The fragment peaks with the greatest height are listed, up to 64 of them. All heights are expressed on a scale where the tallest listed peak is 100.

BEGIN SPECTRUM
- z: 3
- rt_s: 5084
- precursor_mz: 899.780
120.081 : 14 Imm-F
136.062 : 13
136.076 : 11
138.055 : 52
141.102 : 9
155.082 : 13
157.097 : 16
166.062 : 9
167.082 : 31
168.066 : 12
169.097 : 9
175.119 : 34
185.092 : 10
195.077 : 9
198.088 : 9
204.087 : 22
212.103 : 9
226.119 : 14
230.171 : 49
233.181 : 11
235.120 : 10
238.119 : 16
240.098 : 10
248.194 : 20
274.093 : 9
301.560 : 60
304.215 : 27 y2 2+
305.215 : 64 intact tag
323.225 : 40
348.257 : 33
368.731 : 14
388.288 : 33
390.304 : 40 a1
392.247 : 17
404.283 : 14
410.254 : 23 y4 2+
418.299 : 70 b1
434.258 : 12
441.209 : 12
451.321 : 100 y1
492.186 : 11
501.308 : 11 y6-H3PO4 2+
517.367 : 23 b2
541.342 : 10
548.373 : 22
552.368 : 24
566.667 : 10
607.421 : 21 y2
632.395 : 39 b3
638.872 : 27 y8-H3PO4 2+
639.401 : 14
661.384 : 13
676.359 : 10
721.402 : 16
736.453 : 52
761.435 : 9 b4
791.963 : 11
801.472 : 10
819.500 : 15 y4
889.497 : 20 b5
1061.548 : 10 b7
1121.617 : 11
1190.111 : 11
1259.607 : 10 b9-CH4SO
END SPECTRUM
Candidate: [TMTpro]-IVDEQGDM[Oxidation]DFQIS[Phospho]PDRK[TMTpro]
Estimated probability: 0.99
Modifications: a TMTpro tag on the N-terminus, oxidation on M8, phosphorylation on S13 and a TMTpro tag on K17 | Protein: Ankyrin-2 (Ank2, Q8C8R3) | Protein positions: 2078-2094 | Residues the ladder does not order: G6-D7, M8-S13, P14-D15

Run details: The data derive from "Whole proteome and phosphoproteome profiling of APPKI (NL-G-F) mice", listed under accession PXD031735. The sample was sourced from Mus musculus. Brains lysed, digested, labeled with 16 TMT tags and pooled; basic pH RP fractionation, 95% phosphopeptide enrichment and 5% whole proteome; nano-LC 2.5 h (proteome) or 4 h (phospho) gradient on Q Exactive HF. Experimental condition: material: brain. Digestion protease: trypsin. The peptide ions were fragmented by HCD; the mass spectrometer was Q Exactive HF.